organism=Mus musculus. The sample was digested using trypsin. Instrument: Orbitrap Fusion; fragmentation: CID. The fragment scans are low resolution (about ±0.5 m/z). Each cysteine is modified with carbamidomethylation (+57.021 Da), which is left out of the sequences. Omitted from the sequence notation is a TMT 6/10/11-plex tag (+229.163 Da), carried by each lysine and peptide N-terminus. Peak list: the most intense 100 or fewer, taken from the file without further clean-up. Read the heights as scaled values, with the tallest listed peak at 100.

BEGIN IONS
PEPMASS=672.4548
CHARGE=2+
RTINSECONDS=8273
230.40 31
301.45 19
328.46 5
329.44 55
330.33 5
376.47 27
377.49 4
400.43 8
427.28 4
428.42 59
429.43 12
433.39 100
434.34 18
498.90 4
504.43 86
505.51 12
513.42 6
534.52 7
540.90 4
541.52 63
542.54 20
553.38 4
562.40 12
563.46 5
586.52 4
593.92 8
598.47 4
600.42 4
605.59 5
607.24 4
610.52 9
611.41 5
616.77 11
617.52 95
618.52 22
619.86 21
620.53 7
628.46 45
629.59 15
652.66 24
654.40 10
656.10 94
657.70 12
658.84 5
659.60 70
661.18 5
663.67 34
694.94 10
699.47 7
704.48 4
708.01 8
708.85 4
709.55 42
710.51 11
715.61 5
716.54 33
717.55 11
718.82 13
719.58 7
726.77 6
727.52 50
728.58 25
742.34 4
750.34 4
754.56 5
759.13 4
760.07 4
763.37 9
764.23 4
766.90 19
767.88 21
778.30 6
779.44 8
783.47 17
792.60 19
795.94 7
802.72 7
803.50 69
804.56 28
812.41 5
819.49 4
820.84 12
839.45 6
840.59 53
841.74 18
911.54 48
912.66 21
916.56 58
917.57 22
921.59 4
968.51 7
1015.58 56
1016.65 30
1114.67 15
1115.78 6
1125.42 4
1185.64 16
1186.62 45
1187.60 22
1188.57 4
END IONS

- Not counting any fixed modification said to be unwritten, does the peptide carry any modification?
  Negative.

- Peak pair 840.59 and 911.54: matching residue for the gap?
  Between the peaks lies a gap of 70.95, matching alanine (A), for which the residue mass is 71.04.

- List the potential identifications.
  VVLSVIAGK
How sure: 99%

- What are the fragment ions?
  a1 301.45, b1 329.44, y1 376.47, y1 isotope 377.49, a2 400.43, b2 428.42, b2 isotope 429.43, y2 433.39, y2 isotope 434.34, y3 504.43, y3 isotope 505.51, a3 513.42, b3 541.52, b3 isotope 542.54, b4-18 610.52, b4-18 isotope 611.41, y4 617.52, y4 isotope 618.52, b4 628.46, b4 isotope 629.59, parent-18^2 663.67, b5-18 709.55, b5-18 isotope 710.51, y5 716.54, y5 isotope 717.55, b5 727.52, b5 isotope 728.58, y6 803.50, y6 isotope 804.56, b6 840.59, b6 isotope 841.74, b7 911.54, b7 isotope 912.66, y7 916.56, y7 isotope 917.57, y8 1015.58, y8 isotope 1016.65

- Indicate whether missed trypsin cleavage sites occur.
  No.

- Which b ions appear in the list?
  b1, b2, b3, b4, b5, b6 and b7.

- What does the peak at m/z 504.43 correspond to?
  The peak at m/z 504.43 is assigned to y3, which represents the last 3 residues (AGK), charge 1+.